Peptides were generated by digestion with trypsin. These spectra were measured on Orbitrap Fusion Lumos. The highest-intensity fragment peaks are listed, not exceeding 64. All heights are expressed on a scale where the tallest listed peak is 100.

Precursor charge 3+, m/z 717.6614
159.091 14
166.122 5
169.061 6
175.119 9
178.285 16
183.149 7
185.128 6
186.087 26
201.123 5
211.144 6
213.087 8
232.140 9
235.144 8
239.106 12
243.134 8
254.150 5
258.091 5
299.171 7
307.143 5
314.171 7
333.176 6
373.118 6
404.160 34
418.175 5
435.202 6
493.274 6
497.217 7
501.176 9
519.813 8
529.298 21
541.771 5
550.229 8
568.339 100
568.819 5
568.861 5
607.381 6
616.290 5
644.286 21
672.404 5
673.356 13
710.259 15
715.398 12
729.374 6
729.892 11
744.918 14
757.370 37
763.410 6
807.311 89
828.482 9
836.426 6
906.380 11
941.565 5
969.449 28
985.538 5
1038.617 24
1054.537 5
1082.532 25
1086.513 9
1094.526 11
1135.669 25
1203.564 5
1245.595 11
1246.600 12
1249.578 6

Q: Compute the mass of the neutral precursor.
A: 2149.962 Da, obtained as 3 × (m/z − 1.00728).

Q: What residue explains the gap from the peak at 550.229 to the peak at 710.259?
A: Observed difference: 160.030. Matching residue: cysteine (C) with carbamidomethylation. Residue mass: 160.031.

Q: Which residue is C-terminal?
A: Lysine (K).

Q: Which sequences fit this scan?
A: VEMHFLPDIYVPC[Carbamidomethyl]DQC[Carbamidomethyl]K - near certain

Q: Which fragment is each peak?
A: a2 at 201.123; y2 at 307.143; internal-PC[Carbamidomethyl]D at 373.118; y6(2+) at 404.160; y3-NH3 at 418.175; y3 at 435.202; b4 at 497.217; internal-PC[Carbamidomethyl]DQ at 501.176; b9(2+) at 541.771; y4 at 550.229; a5 at 616.290; b5 at 644.286; y5 at 710.259; a6 at 729.374; b6 at 757.370; y6 at 807.311; y7 at 906.380; b8 at 969.449; a9 at 1054.537; b9 at 1082.532; b10 at 1245.595; b10 13C at 1246.600

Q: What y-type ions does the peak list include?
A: y2, y3, y4, y5, y6 and y7.

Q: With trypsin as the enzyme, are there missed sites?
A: No missed cleavages.

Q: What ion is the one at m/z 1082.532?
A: The peak at m/z 1082.532 comes from b9, that is, the first 9 residues (VEMHFLPDI), charge 1+.

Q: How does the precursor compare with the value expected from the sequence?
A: The m/z should be 717.6618 in theory, so the error is -0.5 ppm.